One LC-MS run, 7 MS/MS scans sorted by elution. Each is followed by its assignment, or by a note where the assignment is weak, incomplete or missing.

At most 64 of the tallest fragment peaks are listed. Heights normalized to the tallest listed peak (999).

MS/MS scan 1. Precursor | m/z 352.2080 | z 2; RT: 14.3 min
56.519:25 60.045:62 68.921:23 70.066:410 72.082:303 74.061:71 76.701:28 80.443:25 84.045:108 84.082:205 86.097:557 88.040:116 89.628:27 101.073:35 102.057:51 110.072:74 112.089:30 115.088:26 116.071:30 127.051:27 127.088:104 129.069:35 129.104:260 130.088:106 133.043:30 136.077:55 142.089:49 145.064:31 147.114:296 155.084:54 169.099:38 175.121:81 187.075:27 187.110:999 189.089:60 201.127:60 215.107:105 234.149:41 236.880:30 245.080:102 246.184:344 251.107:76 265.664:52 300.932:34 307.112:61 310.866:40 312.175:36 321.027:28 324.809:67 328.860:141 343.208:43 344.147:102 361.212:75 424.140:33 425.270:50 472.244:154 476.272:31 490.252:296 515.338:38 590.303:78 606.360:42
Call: none found

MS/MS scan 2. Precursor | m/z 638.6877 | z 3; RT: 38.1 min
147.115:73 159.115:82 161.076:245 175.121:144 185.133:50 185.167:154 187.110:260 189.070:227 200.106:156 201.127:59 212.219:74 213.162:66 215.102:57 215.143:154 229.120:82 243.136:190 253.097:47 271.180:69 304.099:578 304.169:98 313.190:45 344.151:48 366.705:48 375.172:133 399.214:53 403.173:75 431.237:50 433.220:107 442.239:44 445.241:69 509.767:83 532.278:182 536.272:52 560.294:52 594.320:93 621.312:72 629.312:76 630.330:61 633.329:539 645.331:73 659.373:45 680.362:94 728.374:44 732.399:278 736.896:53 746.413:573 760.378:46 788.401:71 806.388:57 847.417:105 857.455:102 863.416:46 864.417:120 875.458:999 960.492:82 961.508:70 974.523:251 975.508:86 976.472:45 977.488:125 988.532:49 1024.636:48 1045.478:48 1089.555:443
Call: no reliable match

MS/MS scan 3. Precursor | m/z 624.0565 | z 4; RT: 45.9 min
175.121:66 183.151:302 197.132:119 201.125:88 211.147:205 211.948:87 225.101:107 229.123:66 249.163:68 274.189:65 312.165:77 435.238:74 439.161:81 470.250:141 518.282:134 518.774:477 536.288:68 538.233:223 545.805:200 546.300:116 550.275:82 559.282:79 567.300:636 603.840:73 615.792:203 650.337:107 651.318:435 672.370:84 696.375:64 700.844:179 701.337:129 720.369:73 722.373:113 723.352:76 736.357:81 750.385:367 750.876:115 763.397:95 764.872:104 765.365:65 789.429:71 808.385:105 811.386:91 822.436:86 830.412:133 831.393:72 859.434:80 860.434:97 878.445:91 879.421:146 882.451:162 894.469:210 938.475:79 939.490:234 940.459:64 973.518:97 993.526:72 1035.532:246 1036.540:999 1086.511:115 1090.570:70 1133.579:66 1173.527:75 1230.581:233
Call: unknown

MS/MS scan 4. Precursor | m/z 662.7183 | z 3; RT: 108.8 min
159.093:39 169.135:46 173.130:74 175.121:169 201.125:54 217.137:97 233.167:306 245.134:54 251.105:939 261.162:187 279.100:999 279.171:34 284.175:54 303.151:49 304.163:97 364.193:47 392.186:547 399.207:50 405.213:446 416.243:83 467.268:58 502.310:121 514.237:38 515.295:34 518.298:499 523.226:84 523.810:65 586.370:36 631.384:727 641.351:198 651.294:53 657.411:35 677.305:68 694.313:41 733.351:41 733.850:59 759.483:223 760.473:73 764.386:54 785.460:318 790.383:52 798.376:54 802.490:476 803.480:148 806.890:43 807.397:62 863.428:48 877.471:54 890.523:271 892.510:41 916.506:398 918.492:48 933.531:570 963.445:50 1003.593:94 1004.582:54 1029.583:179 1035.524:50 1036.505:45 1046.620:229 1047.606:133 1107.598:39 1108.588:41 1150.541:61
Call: not identified

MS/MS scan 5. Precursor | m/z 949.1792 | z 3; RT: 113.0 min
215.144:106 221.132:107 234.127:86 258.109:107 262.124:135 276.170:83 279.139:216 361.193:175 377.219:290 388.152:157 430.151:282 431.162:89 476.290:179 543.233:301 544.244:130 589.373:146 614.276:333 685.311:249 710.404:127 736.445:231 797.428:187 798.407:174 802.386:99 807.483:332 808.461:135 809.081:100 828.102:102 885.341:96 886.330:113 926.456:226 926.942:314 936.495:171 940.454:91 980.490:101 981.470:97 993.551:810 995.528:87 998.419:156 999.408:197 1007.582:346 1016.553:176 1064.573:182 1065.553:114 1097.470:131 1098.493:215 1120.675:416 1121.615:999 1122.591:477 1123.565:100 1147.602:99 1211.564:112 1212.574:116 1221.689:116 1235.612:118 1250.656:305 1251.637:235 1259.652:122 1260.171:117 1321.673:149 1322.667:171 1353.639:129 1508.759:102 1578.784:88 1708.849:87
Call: no peptide assigned

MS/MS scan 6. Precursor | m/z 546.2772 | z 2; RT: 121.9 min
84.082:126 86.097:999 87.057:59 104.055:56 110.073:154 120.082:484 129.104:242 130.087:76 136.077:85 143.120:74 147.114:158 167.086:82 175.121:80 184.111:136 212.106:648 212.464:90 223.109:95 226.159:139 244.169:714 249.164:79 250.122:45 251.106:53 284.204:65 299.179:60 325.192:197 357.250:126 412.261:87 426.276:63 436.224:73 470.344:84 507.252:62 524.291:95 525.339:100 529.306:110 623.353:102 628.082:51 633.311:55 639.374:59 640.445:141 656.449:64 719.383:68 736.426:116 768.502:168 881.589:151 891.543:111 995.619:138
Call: unidentified

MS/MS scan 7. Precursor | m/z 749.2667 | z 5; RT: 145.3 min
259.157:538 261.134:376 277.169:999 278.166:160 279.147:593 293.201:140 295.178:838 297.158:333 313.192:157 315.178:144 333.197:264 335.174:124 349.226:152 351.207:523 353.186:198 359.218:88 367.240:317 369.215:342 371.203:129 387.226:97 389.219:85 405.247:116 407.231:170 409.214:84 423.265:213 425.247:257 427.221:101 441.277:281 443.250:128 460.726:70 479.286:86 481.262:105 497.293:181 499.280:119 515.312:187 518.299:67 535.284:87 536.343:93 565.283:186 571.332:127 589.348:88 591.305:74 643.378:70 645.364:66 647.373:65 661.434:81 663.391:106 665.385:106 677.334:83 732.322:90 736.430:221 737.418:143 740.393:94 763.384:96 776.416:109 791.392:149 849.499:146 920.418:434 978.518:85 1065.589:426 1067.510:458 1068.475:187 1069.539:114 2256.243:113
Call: unknown

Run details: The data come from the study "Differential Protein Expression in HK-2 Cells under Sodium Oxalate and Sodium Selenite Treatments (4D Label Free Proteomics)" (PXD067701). In terms of species, the sample is from Homo sapiens. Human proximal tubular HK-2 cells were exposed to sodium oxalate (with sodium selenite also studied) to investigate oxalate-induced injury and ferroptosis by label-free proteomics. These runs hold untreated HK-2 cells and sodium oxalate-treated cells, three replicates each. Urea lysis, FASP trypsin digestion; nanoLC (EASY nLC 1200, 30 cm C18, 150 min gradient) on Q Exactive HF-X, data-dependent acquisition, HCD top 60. The sample: strain: HK-2; material: cells. The enzyme used for digestion was trypsin. The fragmentation method was HCD.